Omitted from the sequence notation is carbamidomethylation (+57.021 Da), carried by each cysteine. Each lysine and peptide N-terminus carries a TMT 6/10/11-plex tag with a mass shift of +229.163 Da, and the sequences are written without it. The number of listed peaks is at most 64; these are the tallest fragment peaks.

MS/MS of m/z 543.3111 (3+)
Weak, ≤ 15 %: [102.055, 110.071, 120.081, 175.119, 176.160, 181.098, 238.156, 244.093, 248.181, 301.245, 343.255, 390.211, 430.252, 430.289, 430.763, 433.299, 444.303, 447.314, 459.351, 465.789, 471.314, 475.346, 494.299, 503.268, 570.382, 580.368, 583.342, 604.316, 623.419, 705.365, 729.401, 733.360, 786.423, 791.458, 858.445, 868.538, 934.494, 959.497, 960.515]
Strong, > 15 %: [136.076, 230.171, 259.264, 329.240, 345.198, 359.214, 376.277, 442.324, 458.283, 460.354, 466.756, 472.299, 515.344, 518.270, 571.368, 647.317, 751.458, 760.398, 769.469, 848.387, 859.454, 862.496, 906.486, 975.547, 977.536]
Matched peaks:
175.12,y1 +R
390.21,y3 +TN
518.27,y4 +Q
647.32,y5 +E
760.40,y6 +I
960.52,y8 +TV
345.20,b1 +N(deam)
458.28,b2 +L
571.37,b3 +I
769.47,b5 +PT
868.54,b6 +V
751.46,b5-H2O
430.29,a2
102.06,imm E
230.17,whole tag
Candidate: N(deam)LIPTVIEQTNR [high]
Chemical formula: C68[13C]4H123N18[15N]O23
Backbone bonds with an ion: 10 of 11
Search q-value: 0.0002
Protein match: ATP-dependent Clp protease proteolytic subunit (clpP, P80244)
Location: 2-13
Protein's organism: Bacillus subtilis
Precursor neutral mass: 1626.911 Da
Stretches of unproven order: T10-N11

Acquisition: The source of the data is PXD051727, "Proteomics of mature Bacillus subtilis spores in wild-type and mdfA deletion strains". Derived from Bacillus subtilis PY79. Recorded for this sample: strain: PY79; material: mature spores; extract: high pH reversed-phase peptide fraction; fraction: 3. Digestion of the proteins employed trypsin. Instrument | Orbitrap Fusion.